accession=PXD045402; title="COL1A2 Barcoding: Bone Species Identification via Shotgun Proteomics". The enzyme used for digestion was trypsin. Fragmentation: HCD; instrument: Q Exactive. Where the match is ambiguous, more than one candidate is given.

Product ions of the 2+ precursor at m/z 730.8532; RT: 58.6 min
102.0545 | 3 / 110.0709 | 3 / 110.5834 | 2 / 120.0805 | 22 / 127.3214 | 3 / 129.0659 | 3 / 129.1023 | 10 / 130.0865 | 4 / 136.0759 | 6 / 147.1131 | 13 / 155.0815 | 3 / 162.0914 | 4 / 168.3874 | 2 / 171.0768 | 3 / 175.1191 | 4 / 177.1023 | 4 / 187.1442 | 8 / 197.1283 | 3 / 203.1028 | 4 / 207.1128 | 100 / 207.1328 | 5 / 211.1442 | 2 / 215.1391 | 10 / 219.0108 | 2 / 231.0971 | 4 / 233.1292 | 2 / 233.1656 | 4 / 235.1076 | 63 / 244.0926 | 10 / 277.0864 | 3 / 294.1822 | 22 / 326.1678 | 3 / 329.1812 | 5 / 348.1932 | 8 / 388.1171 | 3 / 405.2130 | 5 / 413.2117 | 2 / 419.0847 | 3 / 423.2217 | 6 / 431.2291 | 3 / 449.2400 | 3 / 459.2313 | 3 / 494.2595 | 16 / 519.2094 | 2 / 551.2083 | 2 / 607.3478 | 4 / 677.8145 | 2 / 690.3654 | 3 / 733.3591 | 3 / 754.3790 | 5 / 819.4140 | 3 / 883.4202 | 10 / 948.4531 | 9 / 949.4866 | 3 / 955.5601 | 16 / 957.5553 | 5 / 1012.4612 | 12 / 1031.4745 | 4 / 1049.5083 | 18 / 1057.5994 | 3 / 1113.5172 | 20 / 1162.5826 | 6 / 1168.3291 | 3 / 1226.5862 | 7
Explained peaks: 147.1131 (y1 +K), 294.1822 (y2 +F), 423.2217 (y3 +E), 494.2595 (y4 +A), 607.3478 (y5 +I), 754.3790 (y6 +M[+15.9949]), 883.4202 (y7 +E), 1012.4612 (y8 +E), 1113.5172 (y9 +T), 1226.5862 (y10 +L), 235.1076 (b2 +SF), 348.1932 (b3 +L), 449.2400 (b4 +T), 129.1023 (y1-H2O), 130.0865 (y1-NH3), 405.2130 (y3-H2O), 1049.5083 (y9-CH4SO), 431.2291 (b4-H2O), 207.1128 (a2), 187.1442 (internal LT-CO), 197.1283 (internal LT-H2O), 203.1028 (internal TE-CO), 215.1391 (internal LT), 231.0971 (internal TE), 277.0864 (internal EM[+15.9949]), 519.2094 (internal EEM[+15.9949]I), 102.0545 (E immonium), 120.0805 (F immonium)
Peptide candidates: {"SFLTEEM[+15.9949]IAEFK": 0.99}
PTMs: oxidation on M7
Formula: C66H101N13O22S
Monoisotopic mass: 1459.6905 Da
Mass error: +0.9 ppm
Matched intensity: 73%
Bond coverage: 10 of 11